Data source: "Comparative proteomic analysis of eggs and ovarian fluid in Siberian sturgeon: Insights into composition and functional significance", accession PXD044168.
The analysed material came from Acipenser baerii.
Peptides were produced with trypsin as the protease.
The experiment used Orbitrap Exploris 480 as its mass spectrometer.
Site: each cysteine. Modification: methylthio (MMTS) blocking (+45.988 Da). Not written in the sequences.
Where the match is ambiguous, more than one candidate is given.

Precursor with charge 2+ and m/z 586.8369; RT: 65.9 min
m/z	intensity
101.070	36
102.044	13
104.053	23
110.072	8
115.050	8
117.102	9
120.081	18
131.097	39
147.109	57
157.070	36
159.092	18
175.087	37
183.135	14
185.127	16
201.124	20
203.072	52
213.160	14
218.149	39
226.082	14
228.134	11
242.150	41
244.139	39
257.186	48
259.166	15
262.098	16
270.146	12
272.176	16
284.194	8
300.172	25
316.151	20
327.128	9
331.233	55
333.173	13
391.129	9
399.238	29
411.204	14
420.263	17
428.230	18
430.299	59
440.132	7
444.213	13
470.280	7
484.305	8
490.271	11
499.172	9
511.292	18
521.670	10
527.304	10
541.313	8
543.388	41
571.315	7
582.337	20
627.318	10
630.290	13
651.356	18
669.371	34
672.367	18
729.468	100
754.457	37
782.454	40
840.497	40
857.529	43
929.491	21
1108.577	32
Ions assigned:
218.149,y2
331.233,y3
430.299,y4
543.388,y5
729.468,y6
857.529,y7
316.151,b3
444.213,b4
630.290,b5
201.124,y2-NH3
840.497,y7-NH3
399.238,int(WIV)
428.230,int(LQW)
541.313,int(LQWI)
101.070,Q immonium
159.092,W immonium
First choice: SDLQWIVLAK
Conf.: 99%
Lower-ranked matches: n/a
Mass error: -0.7 ppm | Matched intensity: 36% | Bonds covered: 6 of 9 | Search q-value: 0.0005 | Peptide ends: one end was not made by the enzyme | Residues the ladder does not order: S1-L3, A9-K10